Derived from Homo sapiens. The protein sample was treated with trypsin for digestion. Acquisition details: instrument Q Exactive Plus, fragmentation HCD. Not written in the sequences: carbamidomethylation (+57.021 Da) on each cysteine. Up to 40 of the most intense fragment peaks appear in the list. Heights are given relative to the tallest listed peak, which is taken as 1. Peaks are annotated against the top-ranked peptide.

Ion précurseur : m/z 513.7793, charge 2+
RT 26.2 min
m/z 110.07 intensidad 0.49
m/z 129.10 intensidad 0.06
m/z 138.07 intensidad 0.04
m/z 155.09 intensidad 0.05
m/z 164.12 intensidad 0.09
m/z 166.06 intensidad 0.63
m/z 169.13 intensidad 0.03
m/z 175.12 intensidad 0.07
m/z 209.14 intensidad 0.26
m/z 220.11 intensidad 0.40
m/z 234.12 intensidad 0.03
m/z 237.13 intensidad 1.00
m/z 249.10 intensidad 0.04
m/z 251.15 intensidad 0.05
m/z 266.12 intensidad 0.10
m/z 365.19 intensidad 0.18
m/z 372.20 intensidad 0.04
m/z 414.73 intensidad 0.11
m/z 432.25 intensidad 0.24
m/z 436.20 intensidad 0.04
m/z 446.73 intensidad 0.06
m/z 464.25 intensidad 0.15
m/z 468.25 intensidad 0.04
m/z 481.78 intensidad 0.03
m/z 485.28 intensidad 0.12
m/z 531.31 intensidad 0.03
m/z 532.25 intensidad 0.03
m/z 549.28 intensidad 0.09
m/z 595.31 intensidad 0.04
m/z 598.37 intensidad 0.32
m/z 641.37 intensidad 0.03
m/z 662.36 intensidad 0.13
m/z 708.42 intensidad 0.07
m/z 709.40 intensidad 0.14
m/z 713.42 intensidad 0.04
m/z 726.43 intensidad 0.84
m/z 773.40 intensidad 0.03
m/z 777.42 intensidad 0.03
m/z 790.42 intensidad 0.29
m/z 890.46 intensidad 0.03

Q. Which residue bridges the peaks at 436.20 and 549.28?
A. The difference is 113.08, which corresponds to leucine or isoleucine (L/I), residue mass 113.08.

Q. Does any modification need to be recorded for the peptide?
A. The answer is yes: oxidation on M7.

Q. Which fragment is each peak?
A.
| m/z | ion |
|---|---|
| 110.07 | Imm-H |
| 175.12 | y1 |
| 209.14 | a2 |
| 237.13 | b2 |
| 266.12 | int. HQ |
| 365.19 | b3 |
| 372.20 | y3-CH4SO |
| 432.25 | y7-CH4SO²⁺ |
| 436.20 | y3 |
| 464.25 | y7²⁺ |
| 481.78 | prec-CH4SO²⁺ |
| 485.28 | y4-CH4SO |
| 549.28 | y4 |
| 598.37 | y5-CH4SO |
| 662.36 | y5 |
| 726.43 | y6-CH4SO |
| 773.40 | y6-NH3 |
| 790.42 | y6 |

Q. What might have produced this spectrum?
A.
1. VHQILNM[+15.9949]R (confidence 99%)

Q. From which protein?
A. Beta-catenin-like protein 1 (CTNNBL1, Q8WYA6), residues 515 to 522.

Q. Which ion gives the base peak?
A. m/z 237.13 represents b2, namely the first 2 residues (VH), charge 1+.

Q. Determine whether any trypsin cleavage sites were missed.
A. Missed cleavages: none.